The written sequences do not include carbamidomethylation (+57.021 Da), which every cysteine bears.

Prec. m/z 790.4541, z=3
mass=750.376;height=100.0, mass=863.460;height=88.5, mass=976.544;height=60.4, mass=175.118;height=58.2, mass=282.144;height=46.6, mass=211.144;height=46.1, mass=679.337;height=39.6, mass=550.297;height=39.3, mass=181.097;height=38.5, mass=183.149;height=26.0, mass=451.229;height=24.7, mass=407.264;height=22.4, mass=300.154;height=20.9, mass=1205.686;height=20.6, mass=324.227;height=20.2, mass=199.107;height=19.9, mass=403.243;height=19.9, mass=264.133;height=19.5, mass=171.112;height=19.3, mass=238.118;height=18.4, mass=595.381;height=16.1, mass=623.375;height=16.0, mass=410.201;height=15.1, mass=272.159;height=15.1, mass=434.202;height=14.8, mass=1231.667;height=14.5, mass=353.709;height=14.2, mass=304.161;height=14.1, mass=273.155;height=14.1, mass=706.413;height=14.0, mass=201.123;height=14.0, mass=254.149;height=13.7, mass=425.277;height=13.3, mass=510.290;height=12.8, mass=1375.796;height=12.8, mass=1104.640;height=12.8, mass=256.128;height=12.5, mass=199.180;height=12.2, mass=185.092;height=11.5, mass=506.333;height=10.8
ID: none found

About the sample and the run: The proteins were cleaved with trypsin. The fragments were produced by HCD.